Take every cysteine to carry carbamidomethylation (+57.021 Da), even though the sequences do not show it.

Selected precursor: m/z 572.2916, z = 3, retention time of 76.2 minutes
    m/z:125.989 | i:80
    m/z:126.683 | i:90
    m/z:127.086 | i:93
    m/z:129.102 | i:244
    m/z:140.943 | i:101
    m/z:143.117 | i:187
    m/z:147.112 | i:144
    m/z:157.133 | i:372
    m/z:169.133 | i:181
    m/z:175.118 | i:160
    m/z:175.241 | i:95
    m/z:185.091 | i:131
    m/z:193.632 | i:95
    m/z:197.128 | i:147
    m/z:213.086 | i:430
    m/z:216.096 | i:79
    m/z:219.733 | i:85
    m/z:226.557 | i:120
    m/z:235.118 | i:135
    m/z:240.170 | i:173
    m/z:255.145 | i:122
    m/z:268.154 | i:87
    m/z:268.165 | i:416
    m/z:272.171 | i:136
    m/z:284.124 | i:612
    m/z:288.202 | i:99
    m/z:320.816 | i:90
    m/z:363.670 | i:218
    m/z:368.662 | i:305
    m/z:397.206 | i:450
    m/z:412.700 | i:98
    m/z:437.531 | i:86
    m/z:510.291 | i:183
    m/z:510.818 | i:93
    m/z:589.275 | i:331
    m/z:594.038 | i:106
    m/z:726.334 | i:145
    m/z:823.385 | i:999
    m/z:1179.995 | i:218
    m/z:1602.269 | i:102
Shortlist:
1. [Delta:H(2)C(2)]-LQELPDAVPHGEMPR (0.90)
Modifications: an acetaldehyde adduct on the N-terminus | Theoretical neutral mass: 1713.8508 Da | Explained intensity: 62% | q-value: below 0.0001 | From protein: DNA replication licensing factor MCM5 (MCM5, P33992) | Measured neutral mass: 1713.853 Da | Order taken from the database: L1-Q2, P5-V8, G11-M13
Annotated peaks:
* 169.13 = int VP-28
* 175.12 = y1
* 185.09 = int PD-28
* 197.13 = int VP
* 213.09 = int PD
* 235.12 = int PH
* 240.17 = a2
* 255.15 = y2-17
* 268.17 = b2
* 272.17 = y2
* 284.12 = int PDA
* 363.67 = y6^2+
* 397.21 = b3
* 510.29 = b4
* 589.28 = y5
* 726.33 = y6
* 823.39 = y7

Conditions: Sample origin: Homo sapiens. Sample conditions: strain: OCI-AML5; material: cells. Digestion: trypsin. The measurements used Q Exactive HF as the mass spectrometer and HCD for fragmentation.